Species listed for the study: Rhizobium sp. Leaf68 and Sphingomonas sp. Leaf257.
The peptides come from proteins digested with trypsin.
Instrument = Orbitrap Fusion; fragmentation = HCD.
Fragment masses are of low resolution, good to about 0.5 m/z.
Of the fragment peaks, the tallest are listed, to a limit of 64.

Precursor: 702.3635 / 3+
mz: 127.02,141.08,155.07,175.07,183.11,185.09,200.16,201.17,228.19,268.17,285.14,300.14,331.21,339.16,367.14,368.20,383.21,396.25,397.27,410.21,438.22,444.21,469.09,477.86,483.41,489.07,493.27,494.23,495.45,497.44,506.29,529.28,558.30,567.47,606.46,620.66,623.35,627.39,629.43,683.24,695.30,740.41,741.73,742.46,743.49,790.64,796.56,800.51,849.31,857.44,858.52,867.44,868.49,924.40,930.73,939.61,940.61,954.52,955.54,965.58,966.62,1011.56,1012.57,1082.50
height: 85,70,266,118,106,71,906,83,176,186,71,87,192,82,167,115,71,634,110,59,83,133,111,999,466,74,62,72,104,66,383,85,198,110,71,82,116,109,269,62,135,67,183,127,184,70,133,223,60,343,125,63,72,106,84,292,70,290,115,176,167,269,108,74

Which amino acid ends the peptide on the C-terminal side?
Arginine, written R.

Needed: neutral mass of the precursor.
Using (m/z − 1.00728) × 3, the mass is 2104.069 Da.

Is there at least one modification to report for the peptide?
No modifications to list.

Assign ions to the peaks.
y1 at 175.07 | y3 at 331.21 | y4 at 444.21 | y5 at 558.30 | y6 at 629.43 | y7 at 743.49 | y8 at 800.51 | y9 at 857.44 | y10 at 954.52 | y10^2 at 477.86 | y11 at 1011.56 | y11^2 at 506.29 | y12 at 1082.50 | y20^2 at 939.61 | b2 at 228.19 | b5 at 495.45 | b6 at 623.35 | y11-18^2 at 497.44 | b6-17 at 606.46 | b12-18^2 at 567.47 | a2 at 200.16 | y9 isotope at 858.52 | y10 isotope at 955.54 | y11 isotope at 1012.57

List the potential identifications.
NIPGLQPSDTAGPGGNANIGVR (prob. 0.98)

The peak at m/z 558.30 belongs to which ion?
m/z 558.30 corresponds to y5, i.e. the last 5 residues (NIGVR), charge 1+.

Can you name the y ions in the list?
y1, y3, y4, y5, y6, y7, y8, y9, y10, y11, y12 and y20.

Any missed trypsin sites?
The peptide contains none.